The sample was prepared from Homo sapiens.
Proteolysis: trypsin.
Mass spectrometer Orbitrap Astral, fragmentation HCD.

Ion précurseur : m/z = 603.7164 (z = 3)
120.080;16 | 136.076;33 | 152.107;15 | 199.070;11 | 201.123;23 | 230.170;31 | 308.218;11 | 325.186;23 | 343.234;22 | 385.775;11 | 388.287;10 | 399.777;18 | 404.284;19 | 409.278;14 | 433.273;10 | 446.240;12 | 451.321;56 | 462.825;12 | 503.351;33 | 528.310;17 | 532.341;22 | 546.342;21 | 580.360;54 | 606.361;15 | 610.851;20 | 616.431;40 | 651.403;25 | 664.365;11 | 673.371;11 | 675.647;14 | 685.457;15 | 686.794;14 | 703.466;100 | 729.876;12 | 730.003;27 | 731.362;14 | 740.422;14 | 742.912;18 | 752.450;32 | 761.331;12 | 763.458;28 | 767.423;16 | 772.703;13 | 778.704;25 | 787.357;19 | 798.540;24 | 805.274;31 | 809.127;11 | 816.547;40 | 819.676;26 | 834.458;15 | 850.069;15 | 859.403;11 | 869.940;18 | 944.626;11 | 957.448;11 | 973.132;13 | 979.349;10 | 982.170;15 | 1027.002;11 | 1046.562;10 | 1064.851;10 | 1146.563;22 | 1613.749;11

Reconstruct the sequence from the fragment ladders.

The precursor appears at m/z 603.7164 with charge 3+; its neutral mass is 1808.127 Da.

The y-ion series, read from the C-terminus, with a start of 19.018 (water plus a proton):
y1 451.321: +432.303 = K(+304.21)
y2 580.360: +129.039 = E
y3 651.403: +71.043 = A
y4 752.450: +101.047 = T
Intact peptide (MH+) less the final y ion: 1056.68 = an unassigned stretch

b series (read from the N-terminus; start 1.007, a proton):
b1 404.284: +403.277 = V with the terminal +304.21
b2 503.351: +99.067 = V
b3 616.431: +113.080 = L/I
b4 703.466: +87.035 = S
b5 816.547: +113.081 = L/I

Across the two ladders, b 816.547 to the complement of y 752.450: 241.14 = a gap consistent with L/I + Q

The steps fix [+304.2071]-VVLSL<gap 241.14>TAEK[+304.2071], where a mass stands for residues that they leave open. Mass does not tell L from I, so L stands for either.

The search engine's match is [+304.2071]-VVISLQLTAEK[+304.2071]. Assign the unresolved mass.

QL weighs 241.143, for the gap of 241.14.
Total: 1808.127 Da calculated, 1808.127 Da from the precursor.

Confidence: 0.99
Fragment annotation:
mz,ion
451.321,y1 +K[+304.2071]
580.360,y2 +E
651.403,y3 +A
752.450,y4 +T
433.273,y5(2+) +L
404.284,b1 +[+304.2071]-V
503.351,b2 +V
616.431,b3 +I
703.466,b4 +S
816.547,b5 +L
944.626,b6 +Q
685.457,b4-18
798.540,b5-18